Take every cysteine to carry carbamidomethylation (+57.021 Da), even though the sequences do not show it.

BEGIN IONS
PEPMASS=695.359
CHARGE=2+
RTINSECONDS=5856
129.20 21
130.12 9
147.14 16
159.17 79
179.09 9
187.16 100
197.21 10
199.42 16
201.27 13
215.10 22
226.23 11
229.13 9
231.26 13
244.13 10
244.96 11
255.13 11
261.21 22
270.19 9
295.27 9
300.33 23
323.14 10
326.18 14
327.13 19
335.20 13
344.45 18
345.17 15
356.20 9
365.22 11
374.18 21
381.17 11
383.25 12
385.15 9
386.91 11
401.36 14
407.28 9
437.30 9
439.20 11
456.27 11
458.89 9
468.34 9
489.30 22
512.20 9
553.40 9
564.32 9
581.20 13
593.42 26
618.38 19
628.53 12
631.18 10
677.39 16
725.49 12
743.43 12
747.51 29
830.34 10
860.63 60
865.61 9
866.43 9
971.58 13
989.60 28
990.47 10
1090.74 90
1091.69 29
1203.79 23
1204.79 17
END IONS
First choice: SVITELEEDINK
Chance of being right: 99%
Molecular formula: C59H100N14O24
Species: Deinococcus radiodurans
Order taken from the database: S1-V2, D9-I10
Explained peaks: 187.16 (b2); 1090.74 (y9); 159.17 (a2); 860.63 (y7); 1091.69 (y9 isotope); 747.51 (y6); 989.60 (y8); 1203.79 (y10); 300.33 (b3); 489.30 (y4); 261.21 (y2); 374.18 (y3 or y6^2+); 129.20 (y1-H2O); 618.38 (y5); 1204.79 (y10 isotope); 147.14 (y1); 401.36 (b4); 971.58 (y8-H2O); 383.25 (b4-H2O); 990.47 (y8 isotope)

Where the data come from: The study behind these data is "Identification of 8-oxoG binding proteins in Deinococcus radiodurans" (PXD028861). The sample analysed here came from Deinococcus radiodurans R1 = ATCC 13939 = DSM 20539. Protein digestion was performed with trypsin. Fragmentation was carried out by HCD. MS2 resolution: low (0.5 m/z tolerance).